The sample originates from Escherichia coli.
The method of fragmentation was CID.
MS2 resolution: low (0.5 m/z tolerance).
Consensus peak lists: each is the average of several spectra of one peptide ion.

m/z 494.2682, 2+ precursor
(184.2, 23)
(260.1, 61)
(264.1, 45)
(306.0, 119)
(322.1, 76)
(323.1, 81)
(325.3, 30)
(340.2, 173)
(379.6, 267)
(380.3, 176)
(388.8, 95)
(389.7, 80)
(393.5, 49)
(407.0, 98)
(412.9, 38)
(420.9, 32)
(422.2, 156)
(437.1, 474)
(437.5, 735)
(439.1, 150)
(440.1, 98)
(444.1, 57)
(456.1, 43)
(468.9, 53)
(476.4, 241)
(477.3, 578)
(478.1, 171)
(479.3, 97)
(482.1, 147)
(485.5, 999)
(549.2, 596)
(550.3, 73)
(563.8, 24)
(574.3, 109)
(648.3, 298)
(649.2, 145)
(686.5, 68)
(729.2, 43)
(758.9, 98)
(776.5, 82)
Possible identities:
1) NPQVAAM[+15.9949]LK | high
PTMs: oxidation on M7
Chemical formula: C42H74N12O13S
Calculated mass: 986.5219 Da
Intensity explained: 55%
Cleavages seen: 6 of 8
Protein match: HTH-type transcriptional regulator UidR (uidR, P0ACT6)
Residues: 115-123
Organism: Escherichia coli
Order taken from the database: L8-K9
Identified fragments:
  184.2 a2
  260.1 y2
  322.1 b3-H2O
  323.1 b3-NH3
  340.2 b3
  388.8 y7^2+
  407.0 y3
  422.2 b4-NH3
  437.5 y8^2+
  439.1 b4
  485.5 prec-H2O^2+
  549.2 y5
  550.3 y5 isotope
  648.3 y6
  649.2 y6 isotope
  776.5 y7